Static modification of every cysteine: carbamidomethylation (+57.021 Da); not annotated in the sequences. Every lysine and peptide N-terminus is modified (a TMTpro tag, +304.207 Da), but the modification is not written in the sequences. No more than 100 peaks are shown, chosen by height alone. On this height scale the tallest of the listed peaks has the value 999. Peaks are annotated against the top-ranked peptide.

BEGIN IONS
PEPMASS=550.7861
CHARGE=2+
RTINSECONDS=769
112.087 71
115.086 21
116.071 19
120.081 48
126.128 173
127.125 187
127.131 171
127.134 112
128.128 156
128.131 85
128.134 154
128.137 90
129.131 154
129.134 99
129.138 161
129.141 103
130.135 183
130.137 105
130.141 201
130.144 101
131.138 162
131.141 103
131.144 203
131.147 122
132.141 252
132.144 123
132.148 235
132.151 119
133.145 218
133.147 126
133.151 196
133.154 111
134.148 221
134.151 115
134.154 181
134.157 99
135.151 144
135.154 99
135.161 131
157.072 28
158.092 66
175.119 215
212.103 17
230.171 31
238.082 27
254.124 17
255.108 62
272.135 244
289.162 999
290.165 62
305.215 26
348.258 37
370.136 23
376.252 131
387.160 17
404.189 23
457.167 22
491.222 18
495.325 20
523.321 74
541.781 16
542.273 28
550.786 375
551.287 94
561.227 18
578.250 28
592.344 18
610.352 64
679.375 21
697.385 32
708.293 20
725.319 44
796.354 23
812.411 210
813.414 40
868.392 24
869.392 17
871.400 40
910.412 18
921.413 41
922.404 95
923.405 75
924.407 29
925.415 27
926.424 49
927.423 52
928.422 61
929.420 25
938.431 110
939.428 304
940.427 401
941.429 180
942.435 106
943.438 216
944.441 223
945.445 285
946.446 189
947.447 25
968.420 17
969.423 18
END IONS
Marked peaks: 175.119 y1 +R, 289.162 y2 +N, 404.189 y3 +D, 491.222 y4 +S, 578.250 y5 +S, 725.319 y6 +F, 376.252 b1 +A, 523.321 b2 +F, 610.352 b3 +S, 697.385 b4 +S, 812.411 b5 +D, 158.092 y1-NH3, 272.135 y2-NH3, 387.160 y3-NH3, 561.227 y5-NH3, 708.293 y6-NH3, 592.344 b3-H2O, 679.375 b4-H2O, 348.258 a1, 495.325 a2, 541.781 precursor-H2O^2, 542.273 precursor-NH3^2, 550.786 precursor^2, 112.087 immonium R-NH3, 120.081 immonium F, 305.215 whole tag, 126.128 reporter ion, 127.125 reporter ion, 127.131 reporter ion, 127.134 reporter ion, 128.128 reporter ion, 128.131 reporter ion, 128.134 reporter ion, 128.137 reporter ion, 129.131 reporter ion, 129.134 reporter ion, 129.138 reporter ion, 129.141 reporter ion, 130.135 reporter ion, 130.137 reporter ion, 130.141 reporter ion, 130.144 reporter ion, 131.138 reporter ion, 131.141 reporter ion, 131.144 reporter ion, 131.147 reporter ion, 132.141 reporter ion, 132.144 reporter ion, 132.148 reporter ion, 132.151 reporter ion, 133.145 reporter ion, 133.147 reporter ion, 133.151 reporter ion, 133.154 reporter ion, 134.148 reporter ion, 134.151 reporter ion, 134.154 reporter ion, 134.157 reporter ion, 135.151 reporter ion, 135.154 reporter ion, 135.161 reporter ion, 290.165 y2 isotope, 551.287 precursor^2 isotope, 813.414 b5 isotope
Assignment: AFSSDNR
Confidence: 0.99
Chemical formula: C40[13C]7H74N12[15N]2O16; Precursor mass error: -0.6 ppm; Matched intensity: 74%; Bonds covered: 6 of 6; Organism: Homo sapiens; Cleavage: one end was not made by the enzyme; Order taken from the database: none

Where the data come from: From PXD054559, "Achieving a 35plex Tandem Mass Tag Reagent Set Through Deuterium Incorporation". The sample under study is from Homo sapiens. Recorded for this sample: material: cells. Digestion of the proteins employed trypsin. Peptide fragmentation: HCD.